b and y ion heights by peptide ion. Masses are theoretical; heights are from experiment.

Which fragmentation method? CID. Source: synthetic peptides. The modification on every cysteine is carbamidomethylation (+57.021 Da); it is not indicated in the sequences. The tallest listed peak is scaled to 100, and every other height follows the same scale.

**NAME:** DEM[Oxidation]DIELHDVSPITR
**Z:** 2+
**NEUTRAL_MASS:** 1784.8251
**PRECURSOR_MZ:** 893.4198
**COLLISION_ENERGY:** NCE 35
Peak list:
[394.219,6] [y7++]
[486.303,65] [y4]
[507.139,38] [b4]
[573.336,85] [y5]
[583.812,6] [y10++]
[607.256,6] [b10++]
[620.223,24] [b5]
[640.354,26] [y11++]
[672.404,68] [y6]
[699.298,3] [b12++]
[749.266,24] [b6]
[755.840,6] [b13++]
[771.385,32] [y13++]
[787.431,65] [y7]
[806.364,12] [b14++]
[835.906,53] [y14++]
[862.350,21] [b7]
[924.490,100] [y8]
[999.409,29] [b8]
[1037.574,88] [y9]
[1114.436,56] [b9]
[1166.616,82] [y10]
[1213.504,53] [b10]
[1279.700,21] [y11]
[1300.536,24] [b11]
[1394.727,18] [y12]
[1510.673,6] [b13]
[1611.721,6] [b14]

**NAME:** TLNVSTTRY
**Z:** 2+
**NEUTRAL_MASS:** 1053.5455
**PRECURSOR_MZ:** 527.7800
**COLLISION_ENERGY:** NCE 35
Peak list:
[182.081,9] [y1]
[215.139,25] [b2]
[329.182,21] [b3]
[338.182,5] [y2]
[420.714,10] [y7++]
[428.250,66] [b4]
[437.243,35] [b8++]
[439.230,10] [y3]
[477.256,2] [y8++]
[515.282,7] [b5]
[540.278,21] [y4]
[616.330,2] [b6]
[627.310,100] [y5]
[717.378,1] [b7]
[726.378,25] [y6]
[840.421,83] [y7]
[873.479,26] [b8]

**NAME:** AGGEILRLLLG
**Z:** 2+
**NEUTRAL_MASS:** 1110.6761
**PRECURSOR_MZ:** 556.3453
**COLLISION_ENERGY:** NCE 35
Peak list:
[189.123,7] [y2]
[315.130,1] [b4]
[405.745,3] [b8++]
[415.292,2] [y4]
[428.214,2] [b5]
[462.287,26] [b9++]
[492.316,1] [y9++]
[518.829,100] [b10++]
[541.298,3] [b6]
[571.393,6] [y5]
[684.477,7] [y6]
[697.399,5] [b7]
[797.561,3] [y7]
[810.483,7] [b8]
[923.567,40] [b9]

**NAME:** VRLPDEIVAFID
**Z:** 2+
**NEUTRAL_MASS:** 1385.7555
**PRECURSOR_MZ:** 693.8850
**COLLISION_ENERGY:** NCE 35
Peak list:
[247.129,7] [y2]
[394.197,5] [y3]
[461.771,2] [b8++]
[465.234,6] [y4]
[466.314,1] [b4]
[497.290,13] [b9++]
[564.303,5] [y5]
[570.824,96] [b10++]
[581.341,2] [b5]
[627.366,100] [b11++]
[644.351,1] [y11++]
[677.387,7] [y6]
[710.383,2] [b6]
[823.467,10] [b7]
[922.536,20] [b8]
[993.573,23] [b9]
[1131.593,2] [y10]
[1140.641,36] [b10]

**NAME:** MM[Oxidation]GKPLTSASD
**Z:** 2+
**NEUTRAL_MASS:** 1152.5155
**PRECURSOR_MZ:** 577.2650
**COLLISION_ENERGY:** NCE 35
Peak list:
[221.077,22] [y2]
[279.083,23] [b2]
[292.114,3] [y3]
[336.105,4] [b3]
[379.146,12] [y4]
[388.196,4] [b7++]
[431.712,9] [b8++]
[438.227,4] [y9++]
[464.200,14] [b4]
[467.230,34] [b9++]
[480.194,18] [y5]
[510.746,100] [b10++]
[511.745,15] [y10++]
[561.252,22] [b5]
[593.278,3] [y6]
[674.336,14] [b6]
[690.330,39] [y7]
[775.384,29] [b7]
[818.425,4] [y8]
[862.416,12] [b8]
[875.447,72] [y9]
[933.453,51] [b9]
[1020.485,3] [b10]
[1022.482,6] [y10]

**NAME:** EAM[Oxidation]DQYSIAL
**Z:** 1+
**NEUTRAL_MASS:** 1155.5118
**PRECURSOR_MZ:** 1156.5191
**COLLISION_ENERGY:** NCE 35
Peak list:
[463.149,3] [b4]
[566.318,2] [y5]
[591.208,7] [b5]
[694.377,2] [y6]
[754.271,28] [b6]
[841.303,7] [b7]
[954.387,100] [b8]
[1025.424,71] [b9]

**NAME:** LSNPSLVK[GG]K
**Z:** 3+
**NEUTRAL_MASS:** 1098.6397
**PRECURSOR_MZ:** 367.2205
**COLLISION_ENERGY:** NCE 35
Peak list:
[147.113,6] [y1]
[195.129,1] [y2++]
[201.123,11] [b2]
[244.663,17] [y3++]
[301.205,8] [y4++]
[315.166,5] [b3]
[344.721,5] [y5++]
[389.251,35] [y2]
[393.248,22] [y6++]
[412.219,4] [b4]
[450.269,38] [y7++]
[477.274,4] [b8++]
[488.319,44] [y3]
[493.785,100] [y8++]
[499.251,21] [b5]
[601.403,19] [y4]
[612.335,12] [b6]

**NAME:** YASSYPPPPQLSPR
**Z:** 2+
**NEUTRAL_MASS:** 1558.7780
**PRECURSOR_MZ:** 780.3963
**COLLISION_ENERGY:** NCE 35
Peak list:
[397.730,6] [y7++]
[446.256,3] [y8++]
[494.782,48] [y9++]
[572.235,19] [b5]
[576.314,3] [y10++]
[663.346,2] [y12++]
[669.288,2] [b6]
[697.399,2] [y6]
[794.452,3] [y7]
[891.505,8] [y8]
[988.557,100] [y9]
[1151.621,2] [y10]
[1201.589,2] [b11]

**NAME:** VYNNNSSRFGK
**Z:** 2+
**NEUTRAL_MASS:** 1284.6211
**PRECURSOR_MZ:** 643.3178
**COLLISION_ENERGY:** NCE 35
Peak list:
[204.134,5] [y2]
[263.139,13] [b2]
[351.203,15] [y3]
[377.182,6] [b3]
[455.230,9] [y8++]
[491.225,6] [b4]
[507.304,8] [y4]
[512.252,100] [y9++]
[541.754,1] [b9++]
[570.265,2] [b10++]
[594.336,94] [y5]
[605.268,6] [b5]
[681.368,33] [y6]
[779.332,2] [b7]
[795.411,26] [y7]
[909.454,27] [y8]
[935.433,19] [b8]
[1023.497,39] [y9]
[1082.501,13] [b9]
[1139.523,12] [b10]

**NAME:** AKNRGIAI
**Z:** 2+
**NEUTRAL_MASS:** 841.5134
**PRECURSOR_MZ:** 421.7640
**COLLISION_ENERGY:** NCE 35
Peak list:
[132.102,6] [y1]
[200.139,7] [b2]
[203.139,18] [y2]
[320.698,25] [b6++]
[356.217,100] [b7++]
[373.245,2] [y4]
[386.245,11] [y7++]
[470.283,4] [b4]
[527.305,2] [b5]
[529.346,3] [y5]
[640.389,38] [b6]
[643.389,40] [y6]
[711.426,16] [b7]

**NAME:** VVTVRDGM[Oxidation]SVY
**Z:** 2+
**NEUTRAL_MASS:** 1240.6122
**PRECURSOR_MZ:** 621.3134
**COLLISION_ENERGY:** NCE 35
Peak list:
[182.081,3] [y1]
[199.144,3] [b2]
[281.150,2] [y2]
[300.192,2] [b3]
[368.182,3] [y3]
[437.726,1] [b8++]
[471.721,21] [y8++]
[481.242,27] [b9++]
[522.245,100] [y9++]
[530.776,74] [b10++]
[555.361,10] [b5]
[572.238,2] [y5]
[670.388,2] [b6]
[687.265,4] [y6]
[727.410,1] [b7]
[843.367,6] [y7]
[874.445,8] [b8]
[942.435,4] [y8]
[961.477,10] [b9]
[1043.483,13] [y9]
[1060.546,15] [b10]

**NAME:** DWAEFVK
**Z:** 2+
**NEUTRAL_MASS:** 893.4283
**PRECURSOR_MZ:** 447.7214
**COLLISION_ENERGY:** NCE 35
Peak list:
[147.113,2] [y1]
[246.181,1] [y2]
[302.114,42] [b2]
[373.151,5] [b3]
[390.208,3] [y6++]
[393.250,4] [y3]
[502.193,1] [b4]
[522.292,13] [y4]
[593.329,100] [y5]
[649.262,1] [b5]
[748.330,4] [b6]

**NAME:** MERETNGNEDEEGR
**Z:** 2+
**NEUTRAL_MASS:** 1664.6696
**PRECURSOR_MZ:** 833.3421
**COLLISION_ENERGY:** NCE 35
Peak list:
[232.140,1] [y2]
[361.183,11] [y3]
[417.191,4] [b3]
[490.226,55] [y4]
[546.234,5] [b4]
[588.733,2] [b10++]
[605.253,18] [y5]
[647.282,3] [b5]
[653.254,1] [b11++]
[703.301,53] [y12++]
[717.776,3] [b12++]
[734.295,6] [y6]
[746.286,1] [b13++]
[761.325,9] [b6]
[767.822,4] [y13++]
[818.346,3] [b7]
[848.338,3] [y7]
[905.360,17] [y8]
[932.389,4] [b8]
[1019.402,9] [y9]
[1061.432,16] [b9]
[1120.450,12] [y10]
[1176.459,100] [b10]
[1249.493,12] [y11]
[1305.501,16] [b11]
[1434.544,25] [b12]
[1491.565,6] [b13]